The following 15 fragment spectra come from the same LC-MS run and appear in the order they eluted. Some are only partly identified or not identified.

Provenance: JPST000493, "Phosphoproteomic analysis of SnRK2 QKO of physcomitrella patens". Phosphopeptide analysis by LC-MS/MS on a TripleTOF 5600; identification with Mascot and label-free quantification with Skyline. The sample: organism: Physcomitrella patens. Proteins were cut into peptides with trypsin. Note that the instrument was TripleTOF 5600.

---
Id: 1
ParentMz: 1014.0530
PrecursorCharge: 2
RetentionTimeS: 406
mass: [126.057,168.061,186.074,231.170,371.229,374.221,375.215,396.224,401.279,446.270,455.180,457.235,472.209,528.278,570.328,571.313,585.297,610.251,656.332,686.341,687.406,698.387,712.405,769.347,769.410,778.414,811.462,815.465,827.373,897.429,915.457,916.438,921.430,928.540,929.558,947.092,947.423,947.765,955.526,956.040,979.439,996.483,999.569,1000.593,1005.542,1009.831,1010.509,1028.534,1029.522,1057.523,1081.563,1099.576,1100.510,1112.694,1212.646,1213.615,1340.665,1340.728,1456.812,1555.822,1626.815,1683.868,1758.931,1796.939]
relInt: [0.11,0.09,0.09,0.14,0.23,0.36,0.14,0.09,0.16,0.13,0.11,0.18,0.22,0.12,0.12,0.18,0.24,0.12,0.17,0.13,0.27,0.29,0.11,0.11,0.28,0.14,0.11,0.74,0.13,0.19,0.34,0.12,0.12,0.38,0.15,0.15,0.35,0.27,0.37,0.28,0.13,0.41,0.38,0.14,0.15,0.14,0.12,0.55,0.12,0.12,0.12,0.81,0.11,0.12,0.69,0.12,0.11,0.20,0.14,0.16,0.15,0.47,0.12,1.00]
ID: GVITAEDTQLAIQSGAAGIIV (prob. 99%)
Calculated monoisotopic mass: 2026.0946 Da
Explained intensity: 54%
Measured neutral mass: 2026.091 Da
Assigned peaks:
231.170 y2
371.229 b4
401.279 y4
571.313 b6
686.341 b7
687.406 y8
815.465 y9
897.429 b9-H2O
915.457 b9
928.540 y10
999.569 y11
1005.542 precursor-NH3++
1010.509 b10-H2O
1028.534 b10
1081.563 b11-H2O
1099.576 b11
1112.694 y12
1212.646 b12
1340.728 b13
1456.812 y15
1555.822 b16
1626.815 b17
1683.868 b18
1796.939 b19

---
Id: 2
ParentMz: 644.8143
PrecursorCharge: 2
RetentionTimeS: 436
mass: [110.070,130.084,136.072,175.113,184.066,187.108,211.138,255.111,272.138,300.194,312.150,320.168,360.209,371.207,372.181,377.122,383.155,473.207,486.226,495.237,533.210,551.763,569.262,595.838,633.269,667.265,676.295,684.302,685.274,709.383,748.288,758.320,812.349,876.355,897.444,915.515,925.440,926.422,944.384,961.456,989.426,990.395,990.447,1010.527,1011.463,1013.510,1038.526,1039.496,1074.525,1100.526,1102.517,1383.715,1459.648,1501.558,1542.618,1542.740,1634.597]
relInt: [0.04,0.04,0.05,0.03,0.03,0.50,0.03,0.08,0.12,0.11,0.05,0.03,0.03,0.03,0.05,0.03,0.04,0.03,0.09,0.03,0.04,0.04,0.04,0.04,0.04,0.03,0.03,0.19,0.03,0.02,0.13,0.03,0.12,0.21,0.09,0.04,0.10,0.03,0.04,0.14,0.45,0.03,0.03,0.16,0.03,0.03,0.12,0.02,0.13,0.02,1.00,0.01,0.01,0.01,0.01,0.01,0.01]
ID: DRVDM(+15.99)DQILPA (prob. 99%)
Calculated monoisotopic mass: 1287.6129 Da
Explained intensity: 63%
Measured neutral mass: 1287.614 Da
Assigned peaks:
187.108 y2
255.111 b2-NH3
272.138 b2
300.194 y3
371.207 b3
486.226 b4
551.763 b9++
633.269 b5
748.288 b6
876.355 b7
925.440 b8-CH4SO
989.426 b8
1038.526 b9-CH4SO
1074.525 a9
1102.517 b9

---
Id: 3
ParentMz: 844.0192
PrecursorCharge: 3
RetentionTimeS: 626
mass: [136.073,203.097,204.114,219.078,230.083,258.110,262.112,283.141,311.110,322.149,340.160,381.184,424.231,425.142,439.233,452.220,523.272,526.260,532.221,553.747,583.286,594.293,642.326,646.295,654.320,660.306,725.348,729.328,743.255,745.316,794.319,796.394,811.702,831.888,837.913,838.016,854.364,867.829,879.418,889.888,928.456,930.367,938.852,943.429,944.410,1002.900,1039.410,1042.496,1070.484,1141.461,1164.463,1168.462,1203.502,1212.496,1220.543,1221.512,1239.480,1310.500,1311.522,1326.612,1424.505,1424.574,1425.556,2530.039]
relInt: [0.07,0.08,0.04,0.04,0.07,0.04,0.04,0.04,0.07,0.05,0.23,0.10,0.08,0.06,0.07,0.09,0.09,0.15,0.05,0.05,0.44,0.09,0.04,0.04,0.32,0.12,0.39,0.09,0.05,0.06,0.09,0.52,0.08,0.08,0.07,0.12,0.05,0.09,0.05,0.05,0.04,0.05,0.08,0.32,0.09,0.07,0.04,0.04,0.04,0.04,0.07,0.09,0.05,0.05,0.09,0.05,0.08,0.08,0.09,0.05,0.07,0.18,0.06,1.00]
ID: SKLDSES(+79.97)PDEAANYM(+15.99)AAAGSVHPS (prob. 50%); else S(+79.97)KLDSESPDEAANYM(+15.99)AAAGSVHPS (prob. 30%); else SKLDS(+79.97)ESPDEAANYM(+15.99)AAAGSVHPS (prob. 15%)
The peaks do not settle the modification site.
Measured neutral mass: 2529.036 Da
Assigned peaks (top candidate):
136.073 immonium Y
219.078 M(+15.99)A internal
283.141 y6-H2O++
322.149 y3-H2O
340.160 y3
439.233 y4
526.260 y5
553.747 y11++
583.286 y6
646.295 y13++
654.320 y7
725.348 y8
729.328 b7-H3PO4
745.316 b14-H3PO4++
794.319 b14++
796.394 y9
838.016 precursor-H2O+++
854.364 b16-H3PO4++
867.829 b15++
889.888 b17-H3PO4++
930.367 b17-NH3++
938.852 b17++
943.429 y10
1002.900 b19++
1039.410 b9
1042.496 y11-CH4SO
1070.484 b10-H3PO4
1164.463 b22++
1168.462 b10
1203.502 y12-NH3
1220.543 y12
1239.480 b11
1310.500 b12
1424.574 b13
2530.039 precursor

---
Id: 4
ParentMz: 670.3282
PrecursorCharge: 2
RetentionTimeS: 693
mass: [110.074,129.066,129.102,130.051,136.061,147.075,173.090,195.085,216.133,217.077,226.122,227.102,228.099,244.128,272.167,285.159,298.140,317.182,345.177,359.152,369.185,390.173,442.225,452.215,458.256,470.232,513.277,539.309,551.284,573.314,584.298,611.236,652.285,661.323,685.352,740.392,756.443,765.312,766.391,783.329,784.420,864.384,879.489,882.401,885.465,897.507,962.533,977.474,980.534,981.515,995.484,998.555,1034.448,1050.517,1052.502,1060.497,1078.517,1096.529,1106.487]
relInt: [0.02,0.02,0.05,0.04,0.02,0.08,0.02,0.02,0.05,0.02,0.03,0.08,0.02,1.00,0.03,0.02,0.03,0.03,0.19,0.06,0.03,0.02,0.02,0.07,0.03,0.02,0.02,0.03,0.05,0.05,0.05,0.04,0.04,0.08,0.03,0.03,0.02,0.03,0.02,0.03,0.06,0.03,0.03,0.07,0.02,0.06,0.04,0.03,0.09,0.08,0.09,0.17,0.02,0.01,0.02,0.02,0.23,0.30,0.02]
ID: SKS(+79.97)IDATVLTPQ (prob. 95%)
Calculated monoisotopic mass: 1338.6432 Da
Explained intensity: 73%
Measured neutral mass: 1338.642 Da
Assigned peaks:
129.066 y1-H2O
130.051 y1-NH3
147.075 y1
173.090 AT internal
216.133 b2
227.102 y2-NH3
244.128 y2
285.159 b3-H3PO4
345.177 y3
458.256 y4
513.277 b5-H3PO4
539.309 y5-H2O
584.298 b6-H3PO4
611.236 b5
661.323 precursor-H2O++
685.352 b7-H3PO4
765.312 b7-H2O
783.329 b7
784.420 b8-H3PO4
864.384 b8-H2O
882.401 b8
897.507 b9-H3PO4
977.474 b9-H2O
995.484 b9
998.555 b10-H3PO4
1078.517 b10-H2O
1096.529 b10

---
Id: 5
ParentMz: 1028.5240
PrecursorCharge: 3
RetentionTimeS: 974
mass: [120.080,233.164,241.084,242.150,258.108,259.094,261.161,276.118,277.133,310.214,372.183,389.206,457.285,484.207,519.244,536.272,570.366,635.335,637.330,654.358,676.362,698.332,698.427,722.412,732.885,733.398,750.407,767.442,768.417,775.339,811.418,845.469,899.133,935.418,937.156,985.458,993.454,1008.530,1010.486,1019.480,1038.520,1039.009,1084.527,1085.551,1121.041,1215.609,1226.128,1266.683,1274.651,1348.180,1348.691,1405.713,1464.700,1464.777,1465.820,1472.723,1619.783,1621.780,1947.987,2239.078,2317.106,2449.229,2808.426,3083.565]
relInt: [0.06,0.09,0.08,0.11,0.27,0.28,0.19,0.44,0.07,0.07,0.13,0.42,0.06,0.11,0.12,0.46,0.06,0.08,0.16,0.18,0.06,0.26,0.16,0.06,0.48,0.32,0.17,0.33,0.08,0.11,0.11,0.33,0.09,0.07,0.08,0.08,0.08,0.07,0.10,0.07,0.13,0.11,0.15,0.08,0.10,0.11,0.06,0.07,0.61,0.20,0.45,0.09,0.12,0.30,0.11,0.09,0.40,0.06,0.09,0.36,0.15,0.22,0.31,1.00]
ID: VGGINNVLPDKEDIPEQEQYPLVFLQE (prob. 90%)
Calculated monoisotopic mass: 3082.5499 Da
Explained intensity: 77%
Measured neutral mass: 3082.550 Da
Assigned peaks:
120.080 immonium F
233.164 FL-CO internal
242.150 LQ internal
258.108 y2-H2O
259.094 y2-NH3
261.161 FL internal
276.118 y2
310.214 VLP internal
372.183 y3-NH3
389.206 y3
519.244 y4-NH3
536.272 y4
570.366 PLVFL internal
635.335 y5
637.330 b7-NH3
654.358 b7
698.332 PDKEDI internal
698.427 PLVFLQ internal
732.885 b14++
750.407 b8-NH3
767.442 b8
845.469 y7
1008.530 y8
1038.520 b19++
1215.609 y20++
1274.651 b23++
1348.180 b24++
1348.691 b24++ isotope
1464.777 b14
1619.783 y13
1947.987 b18
2239.078 b20
2317.106 y19
2449.229 b22
2808.426 b25
3083.565 precursor

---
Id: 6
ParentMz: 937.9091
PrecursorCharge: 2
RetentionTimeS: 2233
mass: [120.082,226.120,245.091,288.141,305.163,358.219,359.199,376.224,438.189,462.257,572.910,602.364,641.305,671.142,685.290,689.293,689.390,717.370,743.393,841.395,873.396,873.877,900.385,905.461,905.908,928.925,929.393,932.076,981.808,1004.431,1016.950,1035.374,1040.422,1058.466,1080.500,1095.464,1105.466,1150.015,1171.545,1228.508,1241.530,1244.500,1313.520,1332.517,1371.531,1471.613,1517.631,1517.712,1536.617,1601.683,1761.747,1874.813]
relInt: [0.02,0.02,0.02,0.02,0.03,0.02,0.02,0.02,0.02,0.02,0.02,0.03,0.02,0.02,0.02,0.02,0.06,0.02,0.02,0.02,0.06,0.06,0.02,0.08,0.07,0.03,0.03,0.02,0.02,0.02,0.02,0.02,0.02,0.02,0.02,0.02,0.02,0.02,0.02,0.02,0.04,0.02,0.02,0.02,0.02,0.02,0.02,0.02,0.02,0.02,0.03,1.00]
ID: LPM(+15.99)FGC(+305.07)TDSSQVLR (prob. 40%); else none of these (prob. 60%)
Measured neutral mass: 1873.804 Da
Assigned peaks:
120.082 immonium F
602.364 y5
689.390 y6
905.461 y8
905.908 precursor-CH4SO++
929.393 precursor-NH3++
1313.520 y9
1517.631 y11
1761.747 y13

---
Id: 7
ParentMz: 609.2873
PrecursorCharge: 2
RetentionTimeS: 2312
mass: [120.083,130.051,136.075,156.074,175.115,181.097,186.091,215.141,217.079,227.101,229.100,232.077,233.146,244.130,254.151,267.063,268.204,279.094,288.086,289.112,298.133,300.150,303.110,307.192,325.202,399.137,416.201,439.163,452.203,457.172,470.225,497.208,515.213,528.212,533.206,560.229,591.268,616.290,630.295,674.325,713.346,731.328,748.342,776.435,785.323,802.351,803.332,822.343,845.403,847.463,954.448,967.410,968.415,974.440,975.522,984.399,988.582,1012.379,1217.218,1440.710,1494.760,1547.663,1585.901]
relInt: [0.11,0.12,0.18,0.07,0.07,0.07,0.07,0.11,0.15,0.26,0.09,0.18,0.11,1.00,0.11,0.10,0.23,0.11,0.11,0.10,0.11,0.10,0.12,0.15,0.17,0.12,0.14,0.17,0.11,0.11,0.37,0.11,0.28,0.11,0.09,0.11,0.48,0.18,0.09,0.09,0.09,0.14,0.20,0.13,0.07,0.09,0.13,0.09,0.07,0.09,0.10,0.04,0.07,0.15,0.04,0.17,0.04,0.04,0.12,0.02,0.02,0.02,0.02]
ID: AC(+57.02)ALAGGFPEPQ (prob. 99%)
Calculated monoisotopic mass: 1216.5547 Da
Explained intensity: 35%
Measured neutral mass: 1216.560 Da
Assigned peaks:
120.083 immonium F
130.051 y1-NH3
227.101 y2-NH3
232.077 b2
244.130 y2
303.110 b3
416.201 b4
470.225 y4
674.325 y6
731.328 y7
748.342 b8
845.403 b9
974.440 b10

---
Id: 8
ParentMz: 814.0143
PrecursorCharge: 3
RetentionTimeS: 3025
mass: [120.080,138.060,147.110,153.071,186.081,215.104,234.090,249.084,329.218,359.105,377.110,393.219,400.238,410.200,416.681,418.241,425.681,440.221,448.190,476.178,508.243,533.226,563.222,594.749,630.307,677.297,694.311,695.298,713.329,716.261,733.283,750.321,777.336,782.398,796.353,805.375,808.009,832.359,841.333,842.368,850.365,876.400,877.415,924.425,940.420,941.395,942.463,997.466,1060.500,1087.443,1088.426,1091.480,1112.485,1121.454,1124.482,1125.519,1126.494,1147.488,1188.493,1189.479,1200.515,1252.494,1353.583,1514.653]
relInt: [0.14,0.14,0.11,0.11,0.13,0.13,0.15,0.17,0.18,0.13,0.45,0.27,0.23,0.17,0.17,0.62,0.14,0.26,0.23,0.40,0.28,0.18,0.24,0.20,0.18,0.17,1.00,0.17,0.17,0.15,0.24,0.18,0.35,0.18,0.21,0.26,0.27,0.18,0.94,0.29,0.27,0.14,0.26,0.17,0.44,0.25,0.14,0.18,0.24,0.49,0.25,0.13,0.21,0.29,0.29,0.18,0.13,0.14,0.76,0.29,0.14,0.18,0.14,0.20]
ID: C(+57.02)TDVSSTVDSSLTM(+31.99)VMGEDM(+15.99)VK (prob. 80%); else C(+57.02)TDVSSTVDSSLTMVM(+31.99)GEDM(+15.99)VK (prob. 10%)
The peaks do not settle the modification site.
Measured neutral mass: 2439.021 Da
Assigned peaks (top candidate):
147.110 y1
234.090 a2
329.218 y3-CH4SO
359.105 b3-H2O
377.110 b3
393.219 y3
476.178 b4
508.243 y4
563.222 b5
594.749 y10++
630.307 y6-CH4SO
694.311 y6
733.283 b7-H2O
808.009 precursor-H2O+++
832.359 b8-H2O
850.365 b8
924.425 y8
1087.443 y9
1121.454 b11-H2O
1188.493 y10
1353.583 b13

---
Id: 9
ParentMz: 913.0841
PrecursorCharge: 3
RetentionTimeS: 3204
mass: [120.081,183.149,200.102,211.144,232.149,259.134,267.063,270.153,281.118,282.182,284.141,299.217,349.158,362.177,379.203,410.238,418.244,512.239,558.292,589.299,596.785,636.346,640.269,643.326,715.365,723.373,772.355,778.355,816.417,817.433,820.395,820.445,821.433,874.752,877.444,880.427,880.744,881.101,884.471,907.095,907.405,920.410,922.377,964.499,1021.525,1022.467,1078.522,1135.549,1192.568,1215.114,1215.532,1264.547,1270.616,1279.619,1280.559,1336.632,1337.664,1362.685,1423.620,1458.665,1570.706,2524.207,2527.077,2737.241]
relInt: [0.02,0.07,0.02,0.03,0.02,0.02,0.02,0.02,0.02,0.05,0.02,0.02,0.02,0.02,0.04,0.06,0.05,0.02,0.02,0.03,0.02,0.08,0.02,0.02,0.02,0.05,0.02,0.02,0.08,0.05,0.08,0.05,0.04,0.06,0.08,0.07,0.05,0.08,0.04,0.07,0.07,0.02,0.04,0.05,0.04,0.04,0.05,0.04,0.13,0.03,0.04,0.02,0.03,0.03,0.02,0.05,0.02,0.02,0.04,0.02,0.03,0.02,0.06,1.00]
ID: PLAQYS(+79.97)RPSSFSGSGGGGSGPSGSLFGR (prob. 25%); else PLAQYSRPSS(+79.97)FSGSGGGGSGPSGSLFGR (prob. 20%); else PLAQYSRPS(+79.97)SFSGSGGGGSGPSGSLFGR (prob. 20%); else PLAQY(+79.97)SRPSSFSGSGGGGSGPSGSLFGR (prob. 15%); else none of these (prob. 20%)
The peaks do not settle the modification site.
Measured neutral mass: 2736.230 Da
Assigned peaks (top candidate):
120.081 immonium F
183.149 a2
211.144 b2
282.182 b3
362.177 y3-NH3
379.203 y3
410.238 b4
589.299 PSGSLF internal
596.785 y14++
636.346 y6
723.373 y7
820.445 y8
877.444 y9
880.427 precursor-H3PO4+++
907.095 precursor-H2O+++
907.405 precursor-NH3+++
922.377 b19-NH3++
964.499 y10
1021.525 y11
1078.522 y12
1135.549 y13
1192.568 y14
1279.619 y15
1336.632 y16
1458.665 b13
1570.706 y18
2527.077 y26
2737.241 precursor

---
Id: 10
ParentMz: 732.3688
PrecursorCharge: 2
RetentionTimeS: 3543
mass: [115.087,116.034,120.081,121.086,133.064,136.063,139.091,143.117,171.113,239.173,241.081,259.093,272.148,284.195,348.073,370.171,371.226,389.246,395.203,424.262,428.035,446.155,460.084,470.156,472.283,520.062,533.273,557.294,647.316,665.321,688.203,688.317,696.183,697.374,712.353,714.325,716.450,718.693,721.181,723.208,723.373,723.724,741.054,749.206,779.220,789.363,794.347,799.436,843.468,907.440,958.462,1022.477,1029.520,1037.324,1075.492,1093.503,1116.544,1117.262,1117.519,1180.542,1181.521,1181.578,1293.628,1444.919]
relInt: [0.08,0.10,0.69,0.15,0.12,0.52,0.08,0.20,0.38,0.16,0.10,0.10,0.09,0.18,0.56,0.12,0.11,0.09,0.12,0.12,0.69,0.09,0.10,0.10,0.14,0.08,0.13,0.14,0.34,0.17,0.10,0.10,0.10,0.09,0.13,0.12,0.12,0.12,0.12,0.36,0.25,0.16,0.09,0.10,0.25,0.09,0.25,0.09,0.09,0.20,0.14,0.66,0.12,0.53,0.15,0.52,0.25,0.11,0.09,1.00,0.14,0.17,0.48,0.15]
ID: AVLSADLEEM(+15.99)LEK (prob. 99%)
Calculated monoisotopic mass: 1462.7225 Da
Explained intensity: 41%
Measured neutral mass: 1462.723 Da
Assigned peaks:
143.117 a2
171.113 b2
284.195 b3
371.226 b4
389.246 y3
424.262 b5-H2O
557.294 b6
647.316 y11++
665.321 y5
723.373 precursor-H2O++
794.347 y6
907.440 y7
1022.477 y8
1075.492 b10
1093.503 y9
1116.544 y10-CH4SO
1180.542 y10
1293.628 y11

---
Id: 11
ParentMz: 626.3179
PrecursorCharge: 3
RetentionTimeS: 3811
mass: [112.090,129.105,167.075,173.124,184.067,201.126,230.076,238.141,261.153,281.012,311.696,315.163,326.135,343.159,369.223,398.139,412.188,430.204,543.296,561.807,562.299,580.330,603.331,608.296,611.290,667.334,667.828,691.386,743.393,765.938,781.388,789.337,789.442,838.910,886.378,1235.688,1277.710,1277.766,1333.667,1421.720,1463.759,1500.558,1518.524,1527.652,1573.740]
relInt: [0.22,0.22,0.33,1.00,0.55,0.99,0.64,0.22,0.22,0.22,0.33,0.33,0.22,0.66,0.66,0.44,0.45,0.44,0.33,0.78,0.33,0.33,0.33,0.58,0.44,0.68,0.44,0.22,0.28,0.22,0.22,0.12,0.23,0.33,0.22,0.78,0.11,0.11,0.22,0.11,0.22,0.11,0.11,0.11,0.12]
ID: SLNDIISSGLSS(+79.97)PRPPR selected as M+1 (prob. 35%); else SLNDIISS(+79.97)GLSSPRPPR selected as M+1 (prob. 10%); else SLNDIISSGLS(+79.97)SPRPPR selected as M+1 (prob. 10%); else none of these (prob. 45%)
The peaks do not settle the modification site.
Measured neutral mass: 1875.932 Da (M+1 peak)
Assigned peaks (top candidate):
201.126 b2
311.696 y5++
315.163 b3
343.159 LND internal
369.223 y3
412.188 b4-H2O
561.807 y11-H3PO4++
667.334 y12++
743.393 b7
781.388 y14++
1235.688 y12-H3PO4
1333.667 y12

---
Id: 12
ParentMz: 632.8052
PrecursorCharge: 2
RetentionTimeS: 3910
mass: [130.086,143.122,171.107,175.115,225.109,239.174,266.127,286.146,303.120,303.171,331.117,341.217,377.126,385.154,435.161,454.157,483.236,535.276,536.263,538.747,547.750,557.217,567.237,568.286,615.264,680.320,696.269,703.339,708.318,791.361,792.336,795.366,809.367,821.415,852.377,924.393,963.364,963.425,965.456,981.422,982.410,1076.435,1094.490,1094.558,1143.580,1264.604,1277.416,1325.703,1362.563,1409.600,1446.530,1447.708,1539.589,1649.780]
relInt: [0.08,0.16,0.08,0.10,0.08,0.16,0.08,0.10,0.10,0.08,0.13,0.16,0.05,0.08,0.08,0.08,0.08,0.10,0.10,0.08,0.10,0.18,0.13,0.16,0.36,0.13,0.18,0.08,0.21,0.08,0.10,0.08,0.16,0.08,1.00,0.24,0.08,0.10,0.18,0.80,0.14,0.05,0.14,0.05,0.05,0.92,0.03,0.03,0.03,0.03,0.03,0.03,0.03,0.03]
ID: GLIGDIIC(+305.07)R (prob. 90%)
Calculated monoisotopic mass: 1263.5951 Da
Explained intensity: 37%
Measured neutral mass: 1263.596 Da
Assigned peaks:
175.115 y1
341.217 b4
538.747 y7-H2O++
547.750 y7++
696.269 y3
792.336 y4-NH3
809.367 y4
924.393 y5
981.422 y6
1094.490 y7
1264.604 precursor

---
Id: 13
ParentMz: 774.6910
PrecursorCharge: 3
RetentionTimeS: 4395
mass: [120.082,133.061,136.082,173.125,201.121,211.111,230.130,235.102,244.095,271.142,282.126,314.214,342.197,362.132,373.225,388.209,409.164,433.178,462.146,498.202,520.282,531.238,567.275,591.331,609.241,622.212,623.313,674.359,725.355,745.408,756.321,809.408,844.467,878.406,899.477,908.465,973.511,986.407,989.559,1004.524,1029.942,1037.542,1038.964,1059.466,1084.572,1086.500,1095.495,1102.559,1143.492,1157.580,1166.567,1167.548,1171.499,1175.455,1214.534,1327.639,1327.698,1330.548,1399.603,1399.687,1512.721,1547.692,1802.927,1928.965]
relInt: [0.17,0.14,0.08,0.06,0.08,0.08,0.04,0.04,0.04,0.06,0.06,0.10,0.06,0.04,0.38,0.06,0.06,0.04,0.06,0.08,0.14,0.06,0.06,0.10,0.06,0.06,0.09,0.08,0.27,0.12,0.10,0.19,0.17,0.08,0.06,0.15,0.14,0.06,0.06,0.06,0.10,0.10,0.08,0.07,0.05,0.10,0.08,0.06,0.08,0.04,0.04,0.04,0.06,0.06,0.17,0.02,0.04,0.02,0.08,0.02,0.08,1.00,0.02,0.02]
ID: VEEINHEEYANALNESFSIN (prob. 65%); else none of these (prob. 35%)
Measured neutral mass: 2321.051 Da
Assigned peaks:
120.082 immonium F
133.061 y1
201.121 a2
211.111 b2-H2O
567.275 y5
878.406 b15++
1029.942 b18-H2O++
1038.964 b18++
1086.500 b19-H2O++
1095.495 b19++
1143.492 b9
1214.534 b10
1399.603 b12
1512.721 b13

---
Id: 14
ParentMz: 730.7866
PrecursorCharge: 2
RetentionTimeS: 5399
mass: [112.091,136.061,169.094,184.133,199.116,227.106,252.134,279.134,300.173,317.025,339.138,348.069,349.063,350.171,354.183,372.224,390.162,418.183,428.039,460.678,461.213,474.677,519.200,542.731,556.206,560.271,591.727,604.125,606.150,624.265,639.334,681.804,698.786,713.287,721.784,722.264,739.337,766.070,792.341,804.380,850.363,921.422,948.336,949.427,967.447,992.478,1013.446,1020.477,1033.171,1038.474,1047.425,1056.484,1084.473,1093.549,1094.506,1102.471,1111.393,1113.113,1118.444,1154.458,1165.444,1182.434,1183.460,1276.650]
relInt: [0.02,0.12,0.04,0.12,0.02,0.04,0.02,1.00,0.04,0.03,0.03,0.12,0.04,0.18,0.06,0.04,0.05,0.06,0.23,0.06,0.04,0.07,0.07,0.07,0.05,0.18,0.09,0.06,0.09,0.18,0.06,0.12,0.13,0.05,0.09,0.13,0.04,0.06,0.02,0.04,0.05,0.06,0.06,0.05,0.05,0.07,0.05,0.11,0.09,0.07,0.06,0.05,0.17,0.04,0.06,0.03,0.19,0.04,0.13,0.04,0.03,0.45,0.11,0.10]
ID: NM(+15.99)RHS(+79.97)PEYAPY (prob. 98%)
Calculated monoisotopic mass: 1459.5592 Da
Explained intensity: 54%
Measured neutral mass: 1459.559 Da
Assigned peaks:
279.134 y2
350.171 y3
418.183 b3
474.677 b7++
542.731 b9-H3PO4++
556.206 b8++
591.727 b9++
624.265 b5-H3PO4
681.804 precursor-H3PO4++
698.786 precursor-CH4SO++
721.784 precursor-H2O++
722.264 precursor-NH3++
739.337 y6
850.363 b7-H3PO4
948.336 b7
1084.473 b9-H3PO4
1111.393 b8
1118.444 b9-CH4SO
1182.434 b9

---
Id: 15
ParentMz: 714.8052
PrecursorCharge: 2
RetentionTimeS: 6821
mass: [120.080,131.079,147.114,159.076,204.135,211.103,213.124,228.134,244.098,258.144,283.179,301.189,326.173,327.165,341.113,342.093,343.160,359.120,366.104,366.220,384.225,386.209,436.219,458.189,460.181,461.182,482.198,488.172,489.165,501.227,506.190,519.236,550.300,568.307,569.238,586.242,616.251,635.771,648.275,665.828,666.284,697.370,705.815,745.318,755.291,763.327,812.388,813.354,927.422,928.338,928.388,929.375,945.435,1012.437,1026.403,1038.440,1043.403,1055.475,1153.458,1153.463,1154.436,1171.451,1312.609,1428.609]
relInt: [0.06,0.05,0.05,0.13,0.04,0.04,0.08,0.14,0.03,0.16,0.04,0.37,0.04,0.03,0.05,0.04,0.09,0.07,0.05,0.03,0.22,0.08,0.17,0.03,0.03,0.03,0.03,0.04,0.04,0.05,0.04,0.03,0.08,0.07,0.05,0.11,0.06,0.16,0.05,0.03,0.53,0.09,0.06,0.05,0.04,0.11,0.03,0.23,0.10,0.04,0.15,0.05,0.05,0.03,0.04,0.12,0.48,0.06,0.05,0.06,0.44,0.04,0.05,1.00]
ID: SAVQDDFPST(+79.97)PGK (prob. 98%)
Calculated monoisotopic mass: 1427.5970 Da
Explained intensity: 77%
Measured neutral mass: 1427.596 Da
Assigned peaks:
120.080 immonium F
147.114 y1
159.076 b2
204.135 y2
228.134 VQ internal
258.144 b3
283.179 y3-H2O
301.189 y3
343.160 VQD internal
359.120 QDD internal
366.104 PST(+79.97) internal
384.225 y4-H3PO4
386.209 b4
458.189 VQDD internal
482.198 y4
501.227 b5
506.190 QDDF internal
568.307 y6-H3PO4
569.238 y5
586.242 y10++
616.251 b6
635.771 y11++
648.275 y6-H2O
665.828 precursor-H3PO4++
666.284 y6
745.318 b7-H2O
763.327 b7
813.354 y7
928.388 y8
945.435 y9-H3PO4
1043.403 y9
1153.458 y10-H2O
1154.436 y10-NH3
1171.451 y10
1428.609 precursor